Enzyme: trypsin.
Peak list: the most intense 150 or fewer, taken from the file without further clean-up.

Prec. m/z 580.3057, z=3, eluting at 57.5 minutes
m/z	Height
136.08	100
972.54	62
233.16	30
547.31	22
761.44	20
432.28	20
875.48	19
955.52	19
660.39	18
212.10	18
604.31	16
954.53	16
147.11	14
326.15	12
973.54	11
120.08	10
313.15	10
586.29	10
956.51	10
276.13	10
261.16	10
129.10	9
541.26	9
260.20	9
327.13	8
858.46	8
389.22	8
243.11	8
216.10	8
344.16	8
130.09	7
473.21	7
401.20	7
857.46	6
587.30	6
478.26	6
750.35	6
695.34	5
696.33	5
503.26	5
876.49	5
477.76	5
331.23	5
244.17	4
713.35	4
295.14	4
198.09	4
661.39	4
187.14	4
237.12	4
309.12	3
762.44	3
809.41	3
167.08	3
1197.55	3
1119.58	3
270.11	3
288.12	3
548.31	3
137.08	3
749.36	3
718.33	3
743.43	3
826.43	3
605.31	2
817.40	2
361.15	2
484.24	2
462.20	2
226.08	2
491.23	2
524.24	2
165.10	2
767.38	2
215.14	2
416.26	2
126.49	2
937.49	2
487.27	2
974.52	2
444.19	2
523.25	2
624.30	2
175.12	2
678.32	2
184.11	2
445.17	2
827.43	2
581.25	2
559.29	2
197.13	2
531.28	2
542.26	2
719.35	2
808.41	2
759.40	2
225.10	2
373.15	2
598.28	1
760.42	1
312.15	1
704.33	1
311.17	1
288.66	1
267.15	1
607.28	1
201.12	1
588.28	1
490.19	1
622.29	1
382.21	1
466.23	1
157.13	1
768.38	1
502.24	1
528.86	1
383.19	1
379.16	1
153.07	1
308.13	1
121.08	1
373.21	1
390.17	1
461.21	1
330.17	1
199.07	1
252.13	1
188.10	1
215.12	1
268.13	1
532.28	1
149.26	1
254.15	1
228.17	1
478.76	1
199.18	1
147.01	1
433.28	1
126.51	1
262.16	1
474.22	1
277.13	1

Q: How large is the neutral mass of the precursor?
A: From (m/z − 1.00728) × 3 we get 1737.895 Da.

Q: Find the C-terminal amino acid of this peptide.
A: Residue: lysine (K).

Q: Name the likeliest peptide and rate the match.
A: LFQNTYPNTLDTAIK
Assignment confidence: 0.99

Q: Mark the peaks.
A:
y1 147.11
y2 260.20
y3 331.23
y4 432.28
y5 547.31
y6 660.39
y7 761.44
y8 875.48
y9 972.54
b2 261.16
b3 389.22
b4 503.26
b5 604.31
b6 767.38
y1-H2O 129.10
y1-NH3 130.09
y7-H2O 743.43
y8-H2O 857.46
y8-NH3 858.46
y9-H2O 954.53
y9-NH3 955.52
y9-H2O²⁺ 477.76
y9-NH3²⁺ 478.26
y10-H2O²⁺ 559.29
b5-H2O 586.29
b6-H2O 749.36
b6-NH3 750.35
a2 233.16
internal-PN-CO 184.11
internal-TL-CO 187.14
internal-NT-CO 188.10
internal-TL-H2O 197.13
internal-NT-H2O 198.09
internal-PN 212.10
internal-TL 215.14
internal-NT 216.10
internal-QN 243.11
internal-DTA-H2O 270.11
internal-FQ 276.13
internal-DTA 288.12
internal-PNT-H2O 295.14
internal-TLD-H2O 312.15
internal-PNT 313.15
internal-QNT-H2O 326.15
internal-TLD 330.17
internal-QNT 344.16
internal-NTY-H2O 361.15
internal-NTY 379.16
internal-LDTA 401.20
internal-FQNT 491.23
internal-PNTLD 541.26
Y immonium 136.08
Y immonium+i 137.08
b2+i 262.16
internal-FQ+i 277.13
y4+i 433.28
y9-NH3²⁺+i 478.76
internal-PNTLD+i 542.26
y5+i 548.31
b5-H2O+i 587.30
b5+i 605.31
y6+i 661.39
y7+i 762.44
b6+i 768.38
y8+i 876.49

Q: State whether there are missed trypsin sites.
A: Count: 0.